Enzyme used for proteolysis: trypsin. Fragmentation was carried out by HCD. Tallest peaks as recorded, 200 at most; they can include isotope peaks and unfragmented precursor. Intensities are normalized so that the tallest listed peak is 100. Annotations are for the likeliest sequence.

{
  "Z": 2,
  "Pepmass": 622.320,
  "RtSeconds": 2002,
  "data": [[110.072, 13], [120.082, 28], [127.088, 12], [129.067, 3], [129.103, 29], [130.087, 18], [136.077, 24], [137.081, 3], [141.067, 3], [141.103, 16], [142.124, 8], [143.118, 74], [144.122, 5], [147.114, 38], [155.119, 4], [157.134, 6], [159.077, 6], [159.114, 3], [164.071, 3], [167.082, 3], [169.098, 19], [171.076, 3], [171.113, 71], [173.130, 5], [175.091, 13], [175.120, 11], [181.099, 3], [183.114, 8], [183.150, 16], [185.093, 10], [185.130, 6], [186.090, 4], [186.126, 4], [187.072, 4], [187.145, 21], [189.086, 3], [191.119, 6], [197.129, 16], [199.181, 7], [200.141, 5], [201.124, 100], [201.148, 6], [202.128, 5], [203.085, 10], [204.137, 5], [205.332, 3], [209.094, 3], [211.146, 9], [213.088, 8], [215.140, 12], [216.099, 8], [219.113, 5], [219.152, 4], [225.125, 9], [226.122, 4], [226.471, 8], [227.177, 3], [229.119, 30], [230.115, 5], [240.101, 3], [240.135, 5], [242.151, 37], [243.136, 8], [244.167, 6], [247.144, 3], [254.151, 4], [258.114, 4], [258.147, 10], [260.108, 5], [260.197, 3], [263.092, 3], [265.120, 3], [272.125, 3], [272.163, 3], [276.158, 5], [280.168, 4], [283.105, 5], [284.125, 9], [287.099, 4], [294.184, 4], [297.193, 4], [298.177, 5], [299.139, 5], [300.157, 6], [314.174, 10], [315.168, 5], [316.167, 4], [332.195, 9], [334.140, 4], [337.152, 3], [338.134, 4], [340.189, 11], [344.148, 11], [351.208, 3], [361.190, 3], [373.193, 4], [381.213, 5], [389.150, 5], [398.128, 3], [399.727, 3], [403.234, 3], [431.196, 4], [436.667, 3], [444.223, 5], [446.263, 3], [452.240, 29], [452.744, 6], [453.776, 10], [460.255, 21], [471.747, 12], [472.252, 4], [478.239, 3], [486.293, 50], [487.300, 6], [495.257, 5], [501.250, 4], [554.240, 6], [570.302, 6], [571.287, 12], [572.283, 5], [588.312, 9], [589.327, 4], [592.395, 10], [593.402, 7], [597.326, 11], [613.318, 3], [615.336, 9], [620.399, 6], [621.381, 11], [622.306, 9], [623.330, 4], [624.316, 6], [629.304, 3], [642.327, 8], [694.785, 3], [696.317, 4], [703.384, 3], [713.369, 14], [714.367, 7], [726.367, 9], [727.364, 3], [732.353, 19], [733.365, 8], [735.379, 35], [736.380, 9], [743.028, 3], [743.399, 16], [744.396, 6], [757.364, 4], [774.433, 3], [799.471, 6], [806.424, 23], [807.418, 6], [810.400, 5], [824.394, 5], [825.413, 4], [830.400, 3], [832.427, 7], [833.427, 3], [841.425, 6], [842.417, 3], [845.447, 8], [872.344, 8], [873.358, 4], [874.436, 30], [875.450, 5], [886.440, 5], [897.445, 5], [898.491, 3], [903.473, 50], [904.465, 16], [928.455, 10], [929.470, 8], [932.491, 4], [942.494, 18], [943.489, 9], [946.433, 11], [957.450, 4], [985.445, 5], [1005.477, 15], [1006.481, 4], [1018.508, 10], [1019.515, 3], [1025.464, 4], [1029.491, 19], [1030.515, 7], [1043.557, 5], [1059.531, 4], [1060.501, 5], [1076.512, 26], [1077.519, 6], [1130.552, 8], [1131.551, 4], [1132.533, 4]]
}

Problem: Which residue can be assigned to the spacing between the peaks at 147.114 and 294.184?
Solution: That is a gap of 147.070, so it matches phenylalanine (F) (residue mass 147.068).

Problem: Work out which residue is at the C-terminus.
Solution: It is lysine (K).

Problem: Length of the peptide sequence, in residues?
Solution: Its length is 11 residues.

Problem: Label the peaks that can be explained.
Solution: y1 +K 147.114; y2 +F 294.184; y3 +S 381.213; y4 +N 495.257; y5 +F 642.327; y6 +A 713.369; y7 +Q 841.425; y8 +S 928.455; y10 +TT 1130.552; b2 +IT 215.140; y1-H2O 129.103; y1-NH3 130.087; y5-H2O 624.316; y7-NH3 824.394; b2-H2O 197.129; b3-H2O 298.177; b7-NH3 732.353; a2 187.145; parent-H2O++ 613.318; immonium F 120.082; y6 isotope 714.367; y10 isotope 1131.551

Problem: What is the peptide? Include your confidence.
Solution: ITTSQAFNSFK - high, 99%